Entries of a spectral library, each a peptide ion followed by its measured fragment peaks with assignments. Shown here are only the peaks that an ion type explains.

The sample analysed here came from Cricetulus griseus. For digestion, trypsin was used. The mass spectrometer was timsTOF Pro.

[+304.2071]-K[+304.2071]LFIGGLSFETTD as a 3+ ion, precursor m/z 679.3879
120.0820	100	imm(F)
235.0930	6	y(2)
777.9880	2	b(9)-NH3^2
850.6040	4	b(2)
969.6770	6	a(3)
997.6620	36	b(3)
1167.7780	15	b(5)
1224.7791	85	b(6)
1309.8740	25	a(7)
1337.8760	56	b(7)
1406.8929	46	b(8)-H2O
1424.9020	74	b(8)
1543.9840	10	a(9)
1553.9650	17	b(9)-H2O
1571.9821	12	b(9)
1701.0150	6	b(10)
Probability: 0.95